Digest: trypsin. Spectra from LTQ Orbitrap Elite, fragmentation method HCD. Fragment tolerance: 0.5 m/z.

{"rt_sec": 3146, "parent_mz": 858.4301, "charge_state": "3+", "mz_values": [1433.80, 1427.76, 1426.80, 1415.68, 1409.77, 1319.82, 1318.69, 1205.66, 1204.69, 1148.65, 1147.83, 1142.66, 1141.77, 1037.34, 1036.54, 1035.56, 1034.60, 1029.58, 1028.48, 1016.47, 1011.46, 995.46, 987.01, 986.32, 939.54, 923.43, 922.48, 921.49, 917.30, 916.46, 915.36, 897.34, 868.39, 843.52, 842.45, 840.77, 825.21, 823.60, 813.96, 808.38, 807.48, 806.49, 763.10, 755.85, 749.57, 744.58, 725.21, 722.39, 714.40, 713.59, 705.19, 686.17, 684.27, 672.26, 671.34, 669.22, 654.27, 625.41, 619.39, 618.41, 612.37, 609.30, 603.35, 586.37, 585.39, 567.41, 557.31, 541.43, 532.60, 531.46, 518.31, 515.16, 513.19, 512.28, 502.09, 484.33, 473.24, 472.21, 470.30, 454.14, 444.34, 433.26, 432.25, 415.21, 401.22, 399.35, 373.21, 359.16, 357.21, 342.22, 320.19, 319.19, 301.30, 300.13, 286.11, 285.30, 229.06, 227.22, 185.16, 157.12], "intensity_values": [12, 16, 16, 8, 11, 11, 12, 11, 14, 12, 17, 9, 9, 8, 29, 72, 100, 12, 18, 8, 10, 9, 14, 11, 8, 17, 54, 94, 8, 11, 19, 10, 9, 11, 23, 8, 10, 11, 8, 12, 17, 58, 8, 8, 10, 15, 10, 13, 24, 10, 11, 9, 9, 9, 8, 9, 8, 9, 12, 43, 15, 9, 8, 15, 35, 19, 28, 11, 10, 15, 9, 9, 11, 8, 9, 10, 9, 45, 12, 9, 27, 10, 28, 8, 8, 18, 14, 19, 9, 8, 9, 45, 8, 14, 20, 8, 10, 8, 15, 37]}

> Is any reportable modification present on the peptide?
No, none to report.

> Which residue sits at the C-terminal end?
Lysine [K].

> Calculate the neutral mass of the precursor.
In daltons, 2572.268, from (m/z − 1.00728) × 3.

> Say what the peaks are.
319.19 is y3 +GDK | 432.25 is y4 +I | 531.46 is y5 +V | 618.41 is y6 +S | 749.57 is y7 +M | 806.49 is y8 +G | 921.49 is y9 +D | 1034.60 is y10 +L | 1204.69 is y12 +GL | 1318.69 is y13 +N | 185.16 is b2 +AI | 300.13 is b3 +D | 415.21 is b4 +D | 472.21 is b5 +G | 585.39 is b6 +I | 915.36 is b10 | 1028.48 is b11 +I | 1141.77 is b12 +L | 1426.80 is b15 +NNG | 1016.47 is y10-H2O | 1415.68 is y14-NH3 | 157.12 is a2 | 557.31 is a6 | 433.26 is y4 iso1 | 473.24 is b5 iso1 | 586.37 is b6 iso1 | 619.39 is y6 iso1 | 807.48 is y8 iso1 | 916.46 is b10 iso1 | 922.48 is y9 iso1 | 1029.58 is b11 iso1 | 1035.56 is y10 iso1 | 1205.66 is y12 iso1 | 1319.82 is y13 iso1 | 1427.76 is b15 iso1

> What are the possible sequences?
AIDDGISAGDILNNGLLDGMSVIGDK
How sure: 99%